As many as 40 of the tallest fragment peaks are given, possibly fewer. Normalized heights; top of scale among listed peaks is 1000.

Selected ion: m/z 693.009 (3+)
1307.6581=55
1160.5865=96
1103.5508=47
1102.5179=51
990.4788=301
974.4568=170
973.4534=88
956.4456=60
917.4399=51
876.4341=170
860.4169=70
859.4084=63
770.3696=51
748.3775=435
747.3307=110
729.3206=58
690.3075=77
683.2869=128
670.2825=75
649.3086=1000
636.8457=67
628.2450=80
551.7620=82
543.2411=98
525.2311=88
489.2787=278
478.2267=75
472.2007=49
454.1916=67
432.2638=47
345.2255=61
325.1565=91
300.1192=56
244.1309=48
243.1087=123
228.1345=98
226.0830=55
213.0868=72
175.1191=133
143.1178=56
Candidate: AGVPDSATAFGINQVC(+57.02)GSGLR (confidence 0.99)
PTMs: carbamidomethylation on C16 | Chemical formula: C87H141N27O30S | Theoretical neutral mass: 2076.0058 Da | Intensity explained: 76% | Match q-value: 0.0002 | Source protein: Beta-ketothiolase (EHO51_03030, A0A3G8M3U8) | Protein positions: 73-93 | Stretches of unproven order: A1-V3, P4-A9, G17-S18, G19-L20
Annotated peaks: y6 = 649.31, y7 = 748.38, y9 = 990.48, y5 = 489.28, y8 = 876.43, b11 = 974.46, y1 = 175.12, internal-NQ = 243.11, b3 = 228.13, internal-PDSATA = 543.24, y11 = 1160.59, y6^2 = 325.16, y9-17 = 973.45, internal-PD = 213.09, y8-17 M+1 = 860.42, y8-17 = 859.41, y3 = 345.23, b11-18 = 956.45, internal-PDS = 300.12, y12 = 1307.66, b9 = 770.37, b10 = 917.44, internal-PDSAT = 472.20, internal-ATA = 244.13

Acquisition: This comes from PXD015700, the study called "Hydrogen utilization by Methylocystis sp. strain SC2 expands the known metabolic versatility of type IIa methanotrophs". The sample comes from Methylocystis hydrogenophila. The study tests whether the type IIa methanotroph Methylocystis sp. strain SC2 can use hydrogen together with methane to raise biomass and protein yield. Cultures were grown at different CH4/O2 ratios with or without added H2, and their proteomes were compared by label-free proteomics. Recorded for this sample: strain: SC2; material: cells. Protein cleavage by trypsin. The mass spectrometer used for acquisition was Q Exactive.